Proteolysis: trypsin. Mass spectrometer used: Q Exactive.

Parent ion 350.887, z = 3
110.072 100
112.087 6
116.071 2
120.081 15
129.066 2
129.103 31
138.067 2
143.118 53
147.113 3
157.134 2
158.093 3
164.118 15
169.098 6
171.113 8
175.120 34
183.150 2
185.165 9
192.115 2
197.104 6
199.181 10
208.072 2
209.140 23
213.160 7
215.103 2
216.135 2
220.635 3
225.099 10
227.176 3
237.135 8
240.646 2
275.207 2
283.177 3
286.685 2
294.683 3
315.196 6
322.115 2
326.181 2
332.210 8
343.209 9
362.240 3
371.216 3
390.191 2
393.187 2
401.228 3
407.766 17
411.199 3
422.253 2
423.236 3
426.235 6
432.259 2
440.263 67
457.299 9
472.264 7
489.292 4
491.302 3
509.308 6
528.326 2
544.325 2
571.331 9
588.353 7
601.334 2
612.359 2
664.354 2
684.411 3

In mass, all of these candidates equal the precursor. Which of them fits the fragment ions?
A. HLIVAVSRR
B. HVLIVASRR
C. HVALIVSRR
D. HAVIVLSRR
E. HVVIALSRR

(B)

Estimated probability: 98%
Peaks accounted for:
110.072	Imm-H
112.087	Imm-R-NH3
143.118	int VA-CO
158.093	y1-NH3
171.113	int VA
175.120	y1
185.165	int VL-CO
199.181	int LI-CO
209.140	a2
213.160	int VL
227.176	int LI
237.135	b2
294.683	y5++
332.210	b3-H2O
401.228	y3-NH3
407.766	y7++
457.299	y8++
472.264	y4-NH3
489.292	y4
571.331	y5-NH3
588.353	y5
684.411	y6-NH3